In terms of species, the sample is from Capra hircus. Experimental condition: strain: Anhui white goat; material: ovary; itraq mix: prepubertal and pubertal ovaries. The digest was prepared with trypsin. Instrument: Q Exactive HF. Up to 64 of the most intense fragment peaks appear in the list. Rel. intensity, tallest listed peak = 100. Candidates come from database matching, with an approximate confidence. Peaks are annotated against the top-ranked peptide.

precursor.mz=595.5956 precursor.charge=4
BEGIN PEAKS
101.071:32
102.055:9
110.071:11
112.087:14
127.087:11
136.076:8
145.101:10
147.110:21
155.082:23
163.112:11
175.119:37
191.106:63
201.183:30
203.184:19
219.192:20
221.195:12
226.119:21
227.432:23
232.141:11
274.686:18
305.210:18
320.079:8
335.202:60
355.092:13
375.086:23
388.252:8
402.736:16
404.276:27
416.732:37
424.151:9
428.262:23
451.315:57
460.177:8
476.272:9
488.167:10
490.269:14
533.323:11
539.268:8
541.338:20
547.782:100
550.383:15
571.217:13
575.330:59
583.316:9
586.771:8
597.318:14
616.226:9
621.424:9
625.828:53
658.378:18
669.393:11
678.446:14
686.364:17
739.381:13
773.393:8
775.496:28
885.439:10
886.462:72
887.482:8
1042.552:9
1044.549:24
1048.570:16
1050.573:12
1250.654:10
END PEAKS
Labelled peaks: 547.782 [b6^2], 335.202 [b3^2], 451.315 [y1], 625.828 [b8^2], 416.732 [b4^2], 101.071 [immonium Q], 775.496 [y5], 404.276 [b1], 226.119 [int. PGA], 541.338 [b2], 305.210 [tag ion], 550.383 [y2], 597.318 [b7^2], 678.446 [y4], 490.269 [b5^2], 110.071 [immonium H], 669.393 [b3], 1250.654 [b8], 621.424 [y3], 388.252 [y5^2], 539.268 [b6-NH3^2], 136.076 [immonium Y]
Call: [iTRAQ8plex]-VHQYFN[Deamidated]VGLIQPGAVK[iTRAQ8plex] 99%
Modifications: an iTRAQ 8-plex tag on the N-terminus, deamidation on N6 and an iTRAQ 8-plex tag on K16
Chemical formula: C97[13C]14H175N27[15N]2O28
Error: -1.6 ppm
Backbone bonds with an ion: 13 of 15
Precursor neutral mass: 2378.353 Da
Order not fixed by the main ion series: L9-Q11